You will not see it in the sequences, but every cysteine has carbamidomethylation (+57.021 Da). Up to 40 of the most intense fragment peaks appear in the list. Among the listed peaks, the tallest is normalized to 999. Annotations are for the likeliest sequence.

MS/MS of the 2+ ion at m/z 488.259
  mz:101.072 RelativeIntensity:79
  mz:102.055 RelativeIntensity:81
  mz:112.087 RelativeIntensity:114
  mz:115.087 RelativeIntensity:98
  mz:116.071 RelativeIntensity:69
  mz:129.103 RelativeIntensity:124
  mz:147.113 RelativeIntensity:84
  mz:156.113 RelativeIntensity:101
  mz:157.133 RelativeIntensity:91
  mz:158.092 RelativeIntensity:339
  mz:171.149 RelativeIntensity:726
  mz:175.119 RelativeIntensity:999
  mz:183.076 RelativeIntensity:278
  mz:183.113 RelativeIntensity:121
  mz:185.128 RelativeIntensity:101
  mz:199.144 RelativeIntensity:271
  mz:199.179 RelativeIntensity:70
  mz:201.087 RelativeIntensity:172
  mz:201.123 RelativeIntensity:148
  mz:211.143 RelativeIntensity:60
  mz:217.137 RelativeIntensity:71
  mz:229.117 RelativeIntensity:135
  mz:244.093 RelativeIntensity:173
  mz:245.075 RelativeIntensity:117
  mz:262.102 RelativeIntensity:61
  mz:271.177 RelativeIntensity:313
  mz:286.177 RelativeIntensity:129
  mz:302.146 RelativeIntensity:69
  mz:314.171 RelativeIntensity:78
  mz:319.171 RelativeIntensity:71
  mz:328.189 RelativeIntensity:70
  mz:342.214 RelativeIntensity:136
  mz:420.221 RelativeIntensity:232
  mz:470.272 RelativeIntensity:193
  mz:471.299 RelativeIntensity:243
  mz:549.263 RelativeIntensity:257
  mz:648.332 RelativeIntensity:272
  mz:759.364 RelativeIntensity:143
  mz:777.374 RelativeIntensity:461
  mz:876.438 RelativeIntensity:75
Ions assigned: 102.055: imm(E), 112.087: imm(R-17), 158.092: y1-17, 171.149: a2, 175.119: y1, 199.144: b2, 201.123: int(VE-28), 229.117: int(VE), 302.146: y3-17, 319.171: y3, 328.189: b3, 420.221: y4, 549.263: y5, 648.332: y6, 759.364: y7-18, 777.374: y7, 876.438: y8
Best hit: VVEVETSGR
Match confidence: firm
Elemental formula: C40H70N12O16
Calculated monoisotopic mass: 974.5033 Da
Intensity explained: 60%
Taxon: Drosophila melanogaster
Observed mass: 974.503 Da
Stretches of unproven order: S7-G8

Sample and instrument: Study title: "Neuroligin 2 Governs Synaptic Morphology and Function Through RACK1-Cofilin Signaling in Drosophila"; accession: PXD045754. Taxon: Drosophila melanogaster. The sample: extract: affinity pull-down. Protein cleavage by trypsin. Instrument = Q Exactive; fragmentation = HCD.